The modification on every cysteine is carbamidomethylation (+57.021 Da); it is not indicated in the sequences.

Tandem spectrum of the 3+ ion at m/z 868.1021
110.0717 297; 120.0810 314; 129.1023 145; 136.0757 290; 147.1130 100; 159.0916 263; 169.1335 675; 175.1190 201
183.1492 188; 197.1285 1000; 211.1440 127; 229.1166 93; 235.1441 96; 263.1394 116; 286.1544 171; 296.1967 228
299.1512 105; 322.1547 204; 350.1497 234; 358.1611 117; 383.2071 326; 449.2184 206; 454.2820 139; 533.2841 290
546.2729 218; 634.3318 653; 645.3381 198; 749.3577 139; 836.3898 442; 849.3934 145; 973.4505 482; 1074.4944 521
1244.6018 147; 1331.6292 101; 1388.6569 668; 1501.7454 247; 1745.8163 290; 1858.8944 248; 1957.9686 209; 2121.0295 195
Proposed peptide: VPVWYVLDELGSGITHSDTPNFR, 0.99
Mods: none | Formula: C119H176N30O36 | Theoretical neutral mass: 2601.2864 Da | Error: -0.7 ppm | Share of listed intensity explained: 91% | Cleavages seen: 17 of 22 | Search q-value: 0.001 | Measured neutral mass: 2601.284 Da | Residues whose order the peaks leave open: V1-P2, D8-E9, G13-I14, P20-F22
Peak labels: b2 197.1285, a2 169.1335, y13 1388.6569, y5 634.3318, y9 1074.4944, y8 973.4505, y7 836.3898, int(PVW) 383.2071, immonium F 120.0810, immonium H 110.0717, y16 1745.8163, immonium Y 136.0757, y4 533.2841, immonium W 159.0916, y17 1858.8944, y14 1501.7454, int(WY) 350.1497, b3 296.1967, int(PVWY) 546.2729, y18 1957.9686, int(VWY) 449.2184, int(WY-CO) 322.1547, y1 175.1190, b5 645.3381, y19 2121.0295, int(VW) 286.1544, y11 1244.6018, y6 749.3577, int(LDE) 358.1611, int(YV) 263.1394, y12 1331.6292, int(YV-CO) 235.1441, int(LD) 229.1166

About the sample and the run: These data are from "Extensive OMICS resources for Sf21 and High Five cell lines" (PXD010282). Species listed for the study: Spodoptera frugiperda and Trichoplusia ni. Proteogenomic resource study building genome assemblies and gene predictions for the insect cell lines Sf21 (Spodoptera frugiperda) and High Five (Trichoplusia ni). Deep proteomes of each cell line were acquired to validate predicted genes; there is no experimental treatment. Experimental condition: strain: Sf21; material: cells; extract: tryptic peptides, high pH reversed-phase prefractionated; method: MaxQuant Andromeda peak list, HCD FTMS. Digestion: trypsin. Charge deconvolution was applied to those fragments whose charge was readable.